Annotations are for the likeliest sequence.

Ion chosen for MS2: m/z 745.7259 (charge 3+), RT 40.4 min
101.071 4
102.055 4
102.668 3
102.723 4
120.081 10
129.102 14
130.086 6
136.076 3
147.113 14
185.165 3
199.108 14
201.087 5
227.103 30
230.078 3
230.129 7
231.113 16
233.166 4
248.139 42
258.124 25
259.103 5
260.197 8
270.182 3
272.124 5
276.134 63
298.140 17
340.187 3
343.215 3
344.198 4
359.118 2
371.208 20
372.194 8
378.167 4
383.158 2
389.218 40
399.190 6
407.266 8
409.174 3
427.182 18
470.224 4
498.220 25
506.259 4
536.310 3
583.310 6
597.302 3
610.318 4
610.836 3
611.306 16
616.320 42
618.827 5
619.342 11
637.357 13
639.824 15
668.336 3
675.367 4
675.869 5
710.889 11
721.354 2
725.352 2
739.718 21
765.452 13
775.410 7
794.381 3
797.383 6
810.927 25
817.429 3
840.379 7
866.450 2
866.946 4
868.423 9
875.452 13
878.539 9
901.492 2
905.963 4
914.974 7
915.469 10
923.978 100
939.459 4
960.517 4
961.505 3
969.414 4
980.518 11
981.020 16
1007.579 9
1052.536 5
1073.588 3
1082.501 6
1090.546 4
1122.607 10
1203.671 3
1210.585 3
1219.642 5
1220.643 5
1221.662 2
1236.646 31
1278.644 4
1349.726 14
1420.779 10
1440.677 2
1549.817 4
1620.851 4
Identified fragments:
m/z 101.071: a1
m/z 102.055: immonium E
m/z 120.081: immonium F
m/z 129.102: y1-H2O
m/z 130.086: y1-NH3
m/z 147.113: y1
m/z 199.108: int(PQ[+0.9840]-CO)
m/z 201.087: int(Q[+0.9840]A)
m/z 227.103: int(PQ[+0.9840])
m/z 230.078: int(ND)
m/z 248.139: a2
m/z 258.124: b2-H2O
m/z 260.197: y2
m/z 272.124: int(AEA)
m/z 276.134: b2
m/z 298.140: int(PQ[+0.9840]A)
m/z 340.187: int(IPQ[+0.9840])
m/z 359.118: int(NDE)
m/z 371.208: b3-H2O
m/z 372.194: b3-NH3
m/z 378.167: int(TEF)
m/z 389.218: b3
m/z 407.266: y3
m/z 427.182: int(PQ[+0.9840]AE)
m/z 498.220: int(PQ[+0.9840]AEA)
m/z 506.259: int(KTEF)
m/z 536.310: y4
m/z 597.302: b5-H2O
m/z 610.318: y10-NH3²⁺
m/z 611.306: int(PQ[+0.9840]AEAI)
m/z 616.320: y16³⁺
m/z 618.827: y10²⁺
m/z 619.342: y5-H2O
m/z 637.357: y5
m/z 668.336: b6-H2O
m/z 675.367: y11²⁺
m/z 675.869: y11²⁺+i
m/z 710.889: y12²⁺
m/z 739.718: precursor-H2O³⁺
m/z 765.452: y6
m/z 775.410: y13²⁺
m/z 797.383: b7-H2O
m/z 810.927: y14²⁺
m/z 866.450: y15-H2O²⁺
m/z 866.946: y15-NH3²⁺
m/z 868.423: b8-H2O
m/z 875.452: y15²⁺
m/z 878.539: y7
m/z 914.974: y16-H2O²⁺
m/z 915.469: y16-NH3²⁺
m/z 923.978: y16²⁺
m/z 980.518: y17²⁺
m/z 981.020: y17²⁺+i
m/z 1007.579: y8
m/z 1122.607: y9
m/z 1210.585: b11-H2O
m/z 1236.646: y10
m/z 1349.726: y11
m/z 1420.779: y12
m/z 1549.817: y13
m/z 1620.851: y14
Candidates, best first:
1. QFIPQ[+0.9840]AEAINDEIKTEFIK: 99%
Modified residues: deamidation on Q5
Formula: C102H159N23O33
Precursor error: +3.9 ppm
Bond coverage: 17 of 18
Protein match: Glutamyl-tRNA reductase (hemA, F0R9N9)
Location: 315-333
Taxon: Cellulophaga lytica

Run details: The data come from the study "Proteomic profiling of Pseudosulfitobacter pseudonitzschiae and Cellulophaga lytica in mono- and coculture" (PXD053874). The study covers Cellulophaga lytica and Pseudosulfitobacter pseudonitzschiae. Recorded for this sample: material: cells from agar colonies; medium: RMAR agar (1.2% agar). Proteins were digested with trypsin. Which instrument and fragmentation? Orbitrap Exploris 480 and HCD.